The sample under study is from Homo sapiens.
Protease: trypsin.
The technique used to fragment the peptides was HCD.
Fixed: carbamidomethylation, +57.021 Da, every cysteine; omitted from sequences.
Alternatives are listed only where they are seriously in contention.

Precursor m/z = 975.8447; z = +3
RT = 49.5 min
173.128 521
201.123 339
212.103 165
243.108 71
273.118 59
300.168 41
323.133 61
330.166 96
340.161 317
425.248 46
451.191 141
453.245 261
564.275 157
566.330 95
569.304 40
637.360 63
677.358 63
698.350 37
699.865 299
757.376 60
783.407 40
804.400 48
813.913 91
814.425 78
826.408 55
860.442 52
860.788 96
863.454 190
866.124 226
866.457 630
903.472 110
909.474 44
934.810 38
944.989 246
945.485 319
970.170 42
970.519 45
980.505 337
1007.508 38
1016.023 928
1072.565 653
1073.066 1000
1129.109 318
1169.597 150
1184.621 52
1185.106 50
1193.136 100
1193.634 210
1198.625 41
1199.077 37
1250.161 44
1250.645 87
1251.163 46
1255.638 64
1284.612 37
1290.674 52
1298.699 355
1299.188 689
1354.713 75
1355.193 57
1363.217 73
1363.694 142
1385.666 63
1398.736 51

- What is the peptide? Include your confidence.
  {"TVEPNQLIAAYVIDTHVRTPGPAYSGR": "confident"}

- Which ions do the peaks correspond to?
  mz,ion
804.400,y8+
699.865,y13++
757.376,y14++
813.913,y15++
863.454,y16++
944.989,y17++
980.505,y18++
1016.023,y19++
1072.565,y20++
1129.109,y21++
1193.136,y22++
1250.161,y23++
866.124,y24+++
1363.217,y25++
201.123,b2+
330.166,b3+
1007.508,y19-NH3++
1184.621,y22-NH3++
173.128,a2+
970.170,parent-NH3+++
212.103,internal-PN
243.108,internal-NQ
340.161,internal-PNQ
453.245,internal-PNQL
566.330,internal-PNQLI
866.457,y24+++ 13C
945.485,y17++ 13C
1073.066,y20++ 13C
1193.634,y22++ 13C